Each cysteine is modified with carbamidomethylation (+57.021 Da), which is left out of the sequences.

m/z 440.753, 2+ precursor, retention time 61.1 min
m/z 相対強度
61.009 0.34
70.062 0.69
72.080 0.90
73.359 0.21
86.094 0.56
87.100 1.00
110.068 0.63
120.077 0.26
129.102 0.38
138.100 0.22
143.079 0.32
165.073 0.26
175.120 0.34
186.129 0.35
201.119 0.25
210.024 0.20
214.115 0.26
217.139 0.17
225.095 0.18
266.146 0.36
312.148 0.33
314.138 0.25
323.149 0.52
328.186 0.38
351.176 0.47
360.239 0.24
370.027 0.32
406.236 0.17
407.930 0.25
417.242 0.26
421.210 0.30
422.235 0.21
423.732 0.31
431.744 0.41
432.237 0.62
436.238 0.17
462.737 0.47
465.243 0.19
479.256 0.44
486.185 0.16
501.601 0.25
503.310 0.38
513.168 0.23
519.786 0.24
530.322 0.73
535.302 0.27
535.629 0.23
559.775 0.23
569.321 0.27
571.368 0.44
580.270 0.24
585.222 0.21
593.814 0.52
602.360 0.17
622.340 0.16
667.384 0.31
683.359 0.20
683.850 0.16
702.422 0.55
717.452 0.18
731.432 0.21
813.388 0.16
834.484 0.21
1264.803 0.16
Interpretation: VNHLIER (30%)
Marked peaks:
  72.080 V immonium
  530.322 y4
  110.068 H immonium
  432.237 parent-NH3++
  86.094 L/I immonium
  351.176 b3
  431.744 parent-H2O++
  175.120 y1
  667.384 y5
  214.115 b2
  417.242 y3

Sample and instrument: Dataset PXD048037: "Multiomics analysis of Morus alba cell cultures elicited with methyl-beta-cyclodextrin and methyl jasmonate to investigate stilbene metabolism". Sample from Morus alba. The sample: material: suspension culture cells; extract: total protein, phenol extraction, tryptic digest. Enzyme: trypsin. Instrument = 6550 iFunnel Q-TOF LC/MS; fragmentation = CID.